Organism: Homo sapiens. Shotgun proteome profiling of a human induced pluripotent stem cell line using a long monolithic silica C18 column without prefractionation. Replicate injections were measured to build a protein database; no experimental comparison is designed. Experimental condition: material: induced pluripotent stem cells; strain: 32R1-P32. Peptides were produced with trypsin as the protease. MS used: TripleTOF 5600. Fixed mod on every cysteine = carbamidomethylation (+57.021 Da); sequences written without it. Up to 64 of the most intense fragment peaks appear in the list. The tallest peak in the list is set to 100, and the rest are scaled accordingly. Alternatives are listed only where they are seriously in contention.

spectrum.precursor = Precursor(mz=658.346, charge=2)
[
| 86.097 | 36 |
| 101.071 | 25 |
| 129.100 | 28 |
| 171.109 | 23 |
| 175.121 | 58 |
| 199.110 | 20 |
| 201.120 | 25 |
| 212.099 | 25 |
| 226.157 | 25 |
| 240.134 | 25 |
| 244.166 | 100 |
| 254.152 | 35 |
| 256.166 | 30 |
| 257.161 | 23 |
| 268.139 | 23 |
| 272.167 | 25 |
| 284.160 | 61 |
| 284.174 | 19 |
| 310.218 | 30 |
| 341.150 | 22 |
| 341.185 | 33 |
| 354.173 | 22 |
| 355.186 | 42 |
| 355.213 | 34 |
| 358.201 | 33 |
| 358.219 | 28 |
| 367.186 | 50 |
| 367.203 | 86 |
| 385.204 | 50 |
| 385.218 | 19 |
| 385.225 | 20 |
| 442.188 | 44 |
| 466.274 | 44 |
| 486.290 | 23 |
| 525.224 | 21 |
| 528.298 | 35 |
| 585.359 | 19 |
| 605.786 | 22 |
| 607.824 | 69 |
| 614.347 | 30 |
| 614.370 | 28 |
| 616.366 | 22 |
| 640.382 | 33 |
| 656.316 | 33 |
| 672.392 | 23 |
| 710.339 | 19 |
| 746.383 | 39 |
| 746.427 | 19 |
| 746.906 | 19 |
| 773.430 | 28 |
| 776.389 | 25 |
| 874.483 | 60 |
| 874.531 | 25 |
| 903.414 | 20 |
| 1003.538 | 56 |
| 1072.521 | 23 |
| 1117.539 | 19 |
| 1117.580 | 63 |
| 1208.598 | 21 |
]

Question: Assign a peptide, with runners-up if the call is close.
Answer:
1) TPNETTSVLEPK | 90%

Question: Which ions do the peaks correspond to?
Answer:
  244.17 y2
  607.82 y11++
  1117.58 y10
  874.48 y8
  1003.54 y9
  442.19 b4
  86.10 imm. L/I
  773.43 y7
  226.16 y2-H2O
  1072.52 b10
  672.39 y6
  486.29 y4
  525.22 b5-H2O
  199.11 b2
  585.36 y5

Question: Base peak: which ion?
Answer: m/z 244.166 = y2; the last 2 residues (PK), charge 1+.